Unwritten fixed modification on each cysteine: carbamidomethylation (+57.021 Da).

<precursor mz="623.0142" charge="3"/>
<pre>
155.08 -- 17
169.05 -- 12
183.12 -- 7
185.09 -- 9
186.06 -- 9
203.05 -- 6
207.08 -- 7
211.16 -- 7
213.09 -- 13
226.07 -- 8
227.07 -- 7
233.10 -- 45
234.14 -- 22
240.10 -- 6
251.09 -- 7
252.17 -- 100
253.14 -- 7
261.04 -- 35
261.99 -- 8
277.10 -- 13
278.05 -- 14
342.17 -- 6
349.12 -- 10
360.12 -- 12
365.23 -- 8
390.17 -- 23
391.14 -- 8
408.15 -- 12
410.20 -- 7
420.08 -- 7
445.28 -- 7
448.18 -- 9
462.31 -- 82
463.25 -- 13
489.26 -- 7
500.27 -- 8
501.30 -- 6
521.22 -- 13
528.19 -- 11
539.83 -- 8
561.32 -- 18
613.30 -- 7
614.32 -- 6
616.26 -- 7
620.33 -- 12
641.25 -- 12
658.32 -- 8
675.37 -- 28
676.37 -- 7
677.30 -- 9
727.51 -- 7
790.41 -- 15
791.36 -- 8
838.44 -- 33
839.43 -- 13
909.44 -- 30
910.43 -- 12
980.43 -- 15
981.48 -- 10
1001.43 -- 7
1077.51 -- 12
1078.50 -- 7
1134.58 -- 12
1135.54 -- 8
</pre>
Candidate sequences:
1. LFEMVLGPAAYNVPLPK(+8) - secure
Mods: a heavy SILAC label on K17
Mass error: +0.2 ppm
Share of listed intensity explained: 66%
Cleavages seen: 15 of 16
Protein: MICOS complex subunit MIC60 (IMMT, Q16891)
Location: 85-101
Protein's organism: Homo sapiens
Neutral mass: 1866.021 Da
Fragment ions: 155.08 = y1, 183.12 = y3++, 233.10 = a2, 252.17 = y2, 261.04 = b2, 365.23 = y3, 390.17 = b3, 391.14 = b3 isotope, 445.28 = y4-NH3, 462.31 = y4, 463.25 = y4 isotope, 521.22 = b4, 561.32 = y5, 620.33 = b5, 658.32 = y6-NH3, 675.37 = y6, 676.37 = y6 isotope, 790.41 = b7, 791.36 = b7 isotope, 838.44 = y7, 839.43 = y7 isotope, 909.44 = y8, 910.43 = y8 isotope, 980.43 = y9, 981.48 = y9 isotope, 1077.51 = y10, 1078.50 = y10 isotope, 1134.58 = y11, 1135.54 = y11 isotope

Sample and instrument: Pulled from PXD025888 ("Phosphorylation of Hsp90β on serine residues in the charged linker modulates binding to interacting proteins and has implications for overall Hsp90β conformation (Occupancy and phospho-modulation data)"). The analysed material came from Homo sapiens. Acquisition instrument: Orbitrap Fusion. Fragment m/z values are accurate only to about 0.5.